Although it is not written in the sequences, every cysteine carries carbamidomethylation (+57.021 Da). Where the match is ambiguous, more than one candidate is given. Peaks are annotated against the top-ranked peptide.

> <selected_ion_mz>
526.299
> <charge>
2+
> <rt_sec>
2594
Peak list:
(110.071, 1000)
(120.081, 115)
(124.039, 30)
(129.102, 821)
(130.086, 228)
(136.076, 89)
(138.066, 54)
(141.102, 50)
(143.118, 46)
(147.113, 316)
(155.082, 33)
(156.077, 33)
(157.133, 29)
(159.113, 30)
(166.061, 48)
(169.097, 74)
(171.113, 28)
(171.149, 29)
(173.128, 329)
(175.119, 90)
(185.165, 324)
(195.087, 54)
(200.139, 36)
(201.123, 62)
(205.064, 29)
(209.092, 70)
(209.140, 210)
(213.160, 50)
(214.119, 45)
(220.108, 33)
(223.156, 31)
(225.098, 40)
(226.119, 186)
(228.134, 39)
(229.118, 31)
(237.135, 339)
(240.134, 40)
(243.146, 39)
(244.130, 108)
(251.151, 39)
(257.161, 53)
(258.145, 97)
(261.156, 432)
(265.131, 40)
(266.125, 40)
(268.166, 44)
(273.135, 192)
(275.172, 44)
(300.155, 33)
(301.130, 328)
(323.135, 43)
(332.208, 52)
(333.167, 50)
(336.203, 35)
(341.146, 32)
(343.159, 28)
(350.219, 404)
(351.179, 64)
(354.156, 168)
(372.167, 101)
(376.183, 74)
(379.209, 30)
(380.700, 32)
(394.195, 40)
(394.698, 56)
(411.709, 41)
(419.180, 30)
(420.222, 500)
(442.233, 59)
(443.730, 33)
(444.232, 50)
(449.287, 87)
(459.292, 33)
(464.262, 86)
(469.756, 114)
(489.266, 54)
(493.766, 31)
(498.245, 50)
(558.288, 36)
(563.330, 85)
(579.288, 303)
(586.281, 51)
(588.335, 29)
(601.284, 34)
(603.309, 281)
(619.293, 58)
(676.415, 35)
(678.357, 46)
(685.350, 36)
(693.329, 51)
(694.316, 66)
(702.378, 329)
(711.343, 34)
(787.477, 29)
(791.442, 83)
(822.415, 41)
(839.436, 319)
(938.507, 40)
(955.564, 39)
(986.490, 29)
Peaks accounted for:
147.113 → y1
261.156 → y2
376.183 → y3
489.266 → y4
603.309 → y5
702.378 → y6
839.436 → y7
420.222 → y7 2+
213.160 → b2
350.219 → b3
449.287 → b4
563.330 → b5
676.415 → b6
791.442 → b7
129.102 → y1-H2O
130.086 → y1-NH3
243.146 → y2-H2O
244.130 → y2-NH3
586.281 → y5-NH3
685.350 → y6-NH3
822.415 → y7-NH3
411.709 → y7-NH3 2+
332.208 → b3-H2O
185.165 → a2
200.139 → NL-CO internal
201.123 → LD-CO internal
209.140 → HV-CO internal
214.119 → VN internal
223.156 → IH-CO internal
228.134 → NL internal
229.118 → LD internal
237.135 → HV internal
251.151 → IH internal
343.159 → NLD internal
351.179 → HVN internal
442.233 → VNLD internal
464.262 → IHVN internal
110.071 → H immonium
Leading candidate: VIHVNLDNK
Probability correct: 98%
PTMs: none; Formula: C46H78N14O14; Monoisotopic mass: 1050.5822 Da; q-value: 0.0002; Measured neutral mass: 1050.583 Da; Residues the ladder does not order: V1-I2

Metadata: The proteins were cleaved with trypsin. Instrument: Orbitrap Exploris 480, HCD.